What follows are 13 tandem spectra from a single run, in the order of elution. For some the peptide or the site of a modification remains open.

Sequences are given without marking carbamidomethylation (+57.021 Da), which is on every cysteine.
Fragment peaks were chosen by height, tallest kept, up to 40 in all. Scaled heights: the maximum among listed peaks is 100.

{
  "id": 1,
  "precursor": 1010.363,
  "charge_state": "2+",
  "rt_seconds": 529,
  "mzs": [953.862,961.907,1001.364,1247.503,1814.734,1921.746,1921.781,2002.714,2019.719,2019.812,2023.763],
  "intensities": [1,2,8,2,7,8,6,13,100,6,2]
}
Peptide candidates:
1. EGEETEGS(ph)EEDDKENDK: 45%
2. EGEET(ph)EGSEEDDKENDK: 15%
The fragments leave the site open.
Neutral mass: 2018.711 Da
Annotated peaks (first sequence):
1001.364  prec-H2O++
1247.503  y11-H3PO4
2019.719  prec

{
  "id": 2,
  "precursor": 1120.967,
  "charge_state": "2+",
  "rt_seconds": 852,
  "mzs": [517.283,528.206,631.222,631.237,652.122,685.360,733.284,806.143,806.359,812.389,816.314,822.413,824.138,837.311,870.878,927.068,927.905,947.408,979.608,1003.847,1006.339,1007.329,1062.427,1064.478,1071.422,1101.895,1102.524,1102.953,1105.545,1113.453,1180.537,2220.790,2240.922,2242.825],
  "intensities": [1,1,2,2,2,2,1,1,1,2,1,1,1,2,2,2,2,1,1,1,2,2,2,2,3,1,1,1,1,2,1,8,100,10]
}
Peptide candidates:
1. EEEDQPSTSATQSS(ph)PAPGQSK: 30%
2. EEEDQPSTSATQSSPAPGQS(ph)K: 10%
3. EEEDQPSTSATQS(ph)SPAPGQSK: 10%
The fragments leave the site open.
Neutral mass: 2239.919 Da
Annotated peaks (first sequence):
631.222  b5
2240.922  prec

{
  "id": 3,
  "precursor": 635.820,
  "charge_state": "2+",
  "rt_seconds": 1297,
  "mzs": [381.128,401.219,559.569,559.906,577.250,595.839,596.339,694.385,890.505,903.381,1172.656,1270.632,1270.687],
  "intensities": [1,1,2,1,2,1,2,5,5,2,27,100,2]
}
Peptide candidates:
1. RGS(ph)PVPPVPER: 90%
Molecular formula: C52H88N17O18P
Monoisotopic mass: 1269.6231 Da
Bond coverage: 3 of 10
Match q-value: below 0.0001
Neutral mass: 1269.625 Da
Annotated peaks:
381.128  b3
401.219  y3
577.250  b5
694.385  y6
890.505  y8
1270.632  prec

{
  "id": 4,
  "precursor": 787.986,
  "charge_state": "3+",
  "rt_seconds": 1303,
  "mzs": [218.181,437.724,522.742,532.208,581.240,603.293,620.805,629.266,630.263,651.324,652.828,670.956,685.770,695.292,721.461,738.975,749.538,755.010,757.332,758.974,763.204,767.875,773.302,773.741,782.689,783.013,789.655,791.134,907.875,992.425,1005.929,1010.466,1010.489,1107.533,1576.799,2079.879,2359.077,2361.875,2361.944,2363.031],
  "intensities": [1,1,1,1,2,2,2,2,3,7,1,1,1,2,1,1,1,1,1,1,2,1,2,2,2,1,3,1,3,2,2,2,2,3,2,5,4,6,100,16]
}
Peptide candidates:
1. SPS(ph)PVPQEEHSDPEMTEEEK: 40%
2. S(ph)PSPVPQEEHSDPEMTEEEK: 20%
The fragments leave the site open.
Neutral mass: 2360.936 Da
Annotated peaks (first sequence):
670.956  y17+++
685.770  b12++
758.974  y19+++
907.875  y15++
992.425  y8
1005.929  y17++
2079.879  y18-H3PO4
2361.944  prec

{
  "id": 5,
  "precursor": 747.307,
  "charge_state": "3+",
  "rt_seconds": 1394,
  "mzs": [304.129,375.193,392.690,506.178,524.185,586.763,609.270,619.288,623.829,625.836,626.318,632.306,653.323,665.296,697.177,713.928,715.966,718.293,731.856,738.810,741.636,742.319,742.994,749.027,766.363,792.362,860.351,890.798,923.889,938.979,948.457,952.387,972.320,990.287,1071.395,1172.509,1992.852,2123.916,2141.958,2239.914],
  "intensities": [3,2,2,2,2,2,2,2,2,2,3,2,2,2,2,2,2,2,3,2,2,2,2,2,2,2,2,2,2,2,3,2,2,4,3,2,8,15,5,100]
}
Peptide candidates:
1. SCFESS(ph)PDPELKSRT(ph)PSR: 45%
2. SCFESS(ph)PDPELKSRTPS(ph)R: 25%
3. SCFESS(ph)PDPELKS(ph)RTPSR: 15%
The fragments leave the site open.
Neutral mass: 2238.899 Da
Annotated peaks (first sequence):
506.178  b4-H2O
524.185  b4
718.293  y17+++
731.856  y12++
741.636  prec-NH3+++
766.363  y13-H3PO4++
990.287  b8
1992.852  y16
2239.914  prec

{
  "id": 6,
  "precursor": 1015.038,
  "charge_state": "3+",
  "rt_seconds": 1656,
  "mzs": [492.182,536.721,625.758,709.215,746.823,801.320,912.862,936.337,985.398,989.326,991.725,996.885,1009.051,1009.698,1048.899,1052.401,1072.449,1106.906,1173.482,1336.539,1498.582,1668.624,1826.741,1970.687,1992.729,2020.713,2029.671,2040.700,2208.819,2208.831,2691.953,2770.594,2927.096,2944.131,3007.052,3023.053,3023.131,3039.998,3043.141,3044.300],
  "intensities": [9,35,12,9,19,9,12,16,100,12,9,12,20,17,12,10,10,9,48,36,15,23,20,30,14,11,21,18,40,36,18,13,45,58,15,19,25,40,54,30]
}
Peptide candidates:
1. SGSMEEDVDTS(ph)PGGDYYTSPSS(ph)PTSSSR: 30%
2. SGSMEEDVDTSPGGDY(ph)YTSPSS(ph)PTSSSR: 20%
3. SGSMEEDVDTS(ph)PGGDYYTSPSSPTS(ph)SSR: 5%
4. SGSMEEDVDTS(ph)PGGDYYTSPSSPTSS(ph)SR: 5%
The fragments leave the site open.
Neutral mass: 3042.092 Da
Annotated peaks (first sequence):
492.182  b5
536.721  y10++
801.320  y7
985.398  y9
996.885  y18++
1009.051  prec-H2O+++
1072.449  y10
1173.482  y11
1336.539  y12
1992.729  y18
2040.700  b19-H2O
2208.819  y20
3043.141  prec

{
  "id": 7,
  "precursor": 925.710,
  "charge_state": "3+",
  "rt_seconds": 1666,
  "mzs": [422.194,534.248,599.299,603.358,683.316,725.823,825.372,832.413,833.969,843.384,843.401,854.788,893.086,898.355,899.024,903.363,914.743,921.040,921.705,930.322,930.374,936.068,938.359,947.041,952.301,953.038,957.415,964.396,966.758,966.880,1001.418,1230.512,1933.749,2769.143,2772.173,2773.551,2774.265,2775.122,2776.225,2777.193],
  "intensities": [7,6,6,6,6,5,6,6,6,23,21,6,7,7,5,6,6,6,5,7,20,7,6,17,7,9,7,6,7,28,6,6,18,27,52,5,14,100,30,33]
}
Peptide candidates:
1. RYGLLQSSDNS(ph)EDEEEPPDNADSK: 20%
2. RYGLLQSS(ph)DNSEDEEEPPDNADSK: 20%
3. RYGLLQS(ph)SDNSEDEEEPPDNADSK: 15%
4. RY(ph)GLLQSSDNSEDEEEPPDNADSK: 5%
The fragments leave the site open.
Neutral mass: 2774.108 Da
Annotated peaks (first sequence):
422.194  y8++
534.248  y5
603.358  b5
825.372  y8-H2O
843.384  y8
966.880  b16++
1230.512  y11
2775.122  prec

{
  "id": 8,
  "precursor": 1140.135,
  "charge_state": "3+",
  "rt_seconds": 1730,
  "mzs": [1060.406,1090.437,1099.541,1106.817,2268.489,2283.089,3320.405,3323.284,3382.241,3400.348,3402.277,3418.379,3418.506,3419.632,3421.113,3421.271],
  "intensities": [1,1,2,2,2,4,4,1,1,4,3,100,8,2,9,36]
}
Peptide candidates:
1. ESESALMEDRDESEVSDEGGS(ph)PISSEGQEPR: 30%
2. ESES(ph)ALMEDRDESEVSDEGGSPISSEGQEPR: 10%
3. ES(ph)ESALMEDRDESEVSDEGGSPISSEGQEPR: 5%
4. ESESALMEDRDESEVS(ph)DEGGSPISSEGQEPR: 5%
The fragments leave the site open.
Neutral mass: 3417.383 Da
Annotated peaks (first sequence):
1099.541  y10
3418.379  prec

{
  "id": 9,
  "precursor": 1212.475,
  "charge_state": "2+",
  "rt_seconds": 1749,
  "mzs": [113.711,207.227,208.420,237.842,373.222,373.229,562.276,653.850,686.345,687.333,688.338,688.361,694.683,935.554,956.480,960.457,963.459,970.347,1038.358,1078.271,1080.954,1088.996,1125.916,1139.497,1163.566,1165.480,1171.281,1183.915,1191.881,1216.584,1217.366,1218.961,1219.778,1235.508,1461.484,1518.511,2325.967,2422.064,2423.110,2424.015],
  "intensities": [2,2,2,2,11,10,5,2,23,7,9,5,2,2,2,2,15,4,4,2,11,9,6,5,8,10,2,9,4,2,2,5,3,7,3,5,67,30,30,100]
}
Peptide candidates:
1. S(ph)CDELSPVS(ph)PTQGGYPSEPTR: 30%
2. SCDELS(ph)PVS(ph)PTQGGYPSEPTR: 10%
3. S(ph)CDELS(ph)PVSPTQGGYPSEPTR: 5%
4. S(ph)CDELSPVSPT(ph)QGGYPSEPTR: 5%
The fragments leave the site open.
Neutral mass: 2422.935 Da
Annotated peaks (first sequence):
373.222  y3
686.345  y6
963.459  y9
1461.484  b12
1518.511  b13

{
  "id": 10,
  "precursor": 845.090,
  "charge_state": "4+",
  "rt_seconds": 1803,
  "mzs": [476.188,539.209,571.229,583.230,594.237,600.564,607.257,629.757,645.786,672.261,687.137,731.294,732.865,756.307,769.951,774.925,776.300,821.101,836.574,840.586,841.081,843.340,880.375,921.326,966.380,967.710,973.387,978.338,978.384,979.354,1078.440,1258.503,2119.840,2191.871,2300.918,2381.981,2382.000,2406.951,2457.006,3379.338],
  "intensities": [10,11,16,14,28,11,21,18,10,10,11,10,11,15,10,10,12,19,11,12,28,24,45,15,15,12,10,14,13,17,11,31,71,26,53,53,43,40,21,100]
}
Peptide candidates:
1. DLHCTESQSEASTEEGHDSLSVGS(ph)FEEDSK: 85%
Molecular formula: C132H202N37O63PS
Monoisotopic mass: 3376.3198 Da
Bond coverage: 10 of 29
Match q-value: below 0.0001
Neutral mass: 3376.331 Da
Annotated peaks:
539.209  y9++
594.237  b10++
607.257  y5
629.757  b11++
731.294  y13-H2O++
756.307  b6
840.586  prec-H2O++++
843.340  b7
880.375  y8-H3PO4
921.326  y7
966.380  y17++
978.338  y8
1258.503  b11
2119.840  y19
2300.918  b21
2381.981  b22-H2O
2406.951  y22
2457.006  b23

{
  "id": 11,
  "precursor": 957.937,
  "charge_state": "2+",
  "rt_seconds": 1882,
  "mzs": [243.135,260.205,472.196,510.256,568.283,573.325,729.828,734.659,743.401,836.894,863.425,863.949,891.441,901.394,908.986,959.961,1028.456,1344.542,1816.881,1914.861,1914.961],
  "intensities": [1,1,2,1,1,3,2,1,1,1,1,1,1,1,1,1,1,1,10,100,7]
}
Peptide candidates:
1. IEVDEGFCS(ph)PKPSEIK: 90%
Molecular formula: C80H128N19O31PS
Monoisotopic mass: 1913.8482 Da
Bond coverage: 4 of 15
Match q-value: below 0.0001
Neutral mass: 1913.859 Da
Annotated peaks:
243.135  b2
573.325  y5
729.828  y12++
901.394  y15++
1914.861  prec

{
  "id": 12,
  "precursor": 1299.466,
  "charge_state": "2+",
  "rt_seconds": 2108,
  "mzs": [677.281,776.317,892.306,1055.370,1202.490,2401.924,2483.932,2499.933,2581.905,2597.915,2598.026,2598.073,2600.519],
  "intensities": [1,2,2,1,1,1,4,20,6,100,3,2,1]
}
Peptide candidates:
1. EMDESLANLS(ph)EDEYYS(ph)EEER: 35%
2. EMDESLANLS(ph)EDEYY(ph)SEEER: 20%
The fragments leave the site open.
Neutral mass: 2596.917 Da
Annotated peaks (first sequence):
776.317  b7
892.306  y6
1055.370  y7
2597.915  prec

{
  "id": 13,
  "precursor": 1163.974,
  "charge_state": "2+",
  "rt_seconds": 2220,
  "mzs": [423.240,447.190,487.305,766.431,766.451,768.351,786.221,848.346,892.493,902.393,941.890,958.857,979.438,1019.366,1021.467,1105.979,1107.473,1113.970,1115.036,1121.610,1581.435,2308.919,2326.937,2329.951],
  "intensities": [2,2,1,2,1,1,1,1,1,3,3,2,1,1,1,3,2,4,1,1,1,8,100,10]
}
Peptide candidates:
1. GTEAS(ph)PPQNNSGSSS(ph)PVFTFR: 20%
2. GTEASPPQNNS(ph)GSSS(ph)PVFTFR: 15%
The fragments leave the site open.
Neutral mass: 2325.933 Da
Annotated peaks (first sequence):
423.240  y3
766.431  y6
1107.473  y9
2326.937  prec

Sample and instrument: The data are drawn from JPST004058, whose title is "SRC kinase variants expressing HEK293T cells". The sample material stems from Homo sapiens. Lysate digested with EasyPep Mini kit; phosphopeptides enriched with High-Select TiO2 kit; LC-MS/MS. Proteins were cut into peptides with trypsin.